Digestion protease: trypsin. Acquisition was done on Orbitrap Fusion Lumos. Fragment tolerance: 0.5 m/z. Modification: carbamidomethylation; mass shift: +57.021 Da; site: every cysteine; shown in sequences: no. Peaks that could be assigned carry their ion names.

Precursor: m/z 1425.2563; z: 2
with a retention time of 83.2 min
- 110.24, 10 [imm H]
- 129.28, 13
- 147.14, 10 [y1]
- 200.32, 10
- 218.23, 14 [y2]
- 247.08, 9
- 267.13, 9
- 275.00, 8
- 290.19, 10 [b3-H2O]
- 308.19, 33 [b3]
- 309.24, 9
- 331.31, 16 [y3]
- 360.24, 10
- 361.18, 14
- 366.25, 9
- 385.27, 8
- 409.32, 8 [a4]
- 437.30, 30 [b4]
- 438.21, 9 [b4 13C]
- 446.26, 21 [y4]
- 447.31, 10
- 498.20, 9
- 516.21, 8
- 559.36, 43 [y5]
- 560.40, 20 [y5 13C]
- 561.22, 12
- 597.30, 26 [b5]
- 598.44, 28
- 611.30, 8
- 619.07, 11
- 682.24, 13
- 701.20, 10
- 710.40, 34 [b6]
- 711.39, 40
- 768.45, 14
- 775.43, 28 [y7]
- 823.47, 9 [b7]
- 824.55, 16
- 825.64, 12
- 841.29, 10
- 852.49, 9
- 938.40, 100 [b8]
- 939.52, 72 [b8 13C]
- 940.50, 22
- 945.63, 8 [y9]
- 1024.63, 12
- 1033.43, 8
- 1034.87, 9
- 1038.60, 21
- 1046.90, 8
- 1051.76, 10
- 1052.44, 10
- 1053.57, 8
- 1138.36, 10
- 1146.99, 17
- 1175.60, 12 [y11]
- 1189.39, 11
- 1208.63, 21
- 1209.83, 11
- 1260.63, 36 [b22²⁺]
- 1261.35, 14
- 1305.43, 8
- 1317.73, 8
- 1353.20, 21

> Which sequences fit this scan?
VAHECILDIRPLKEETGISELDIAK (confidence 99%)

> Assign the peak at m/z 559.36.
Ion: y5. m/z: 559.36. Corresponds to the last 5 residues (LDIAK), charge 1+.

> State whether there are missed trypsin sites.
1, after K13.

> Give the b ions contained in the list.
b3, b4, b5, b6, b7, b8 and b22.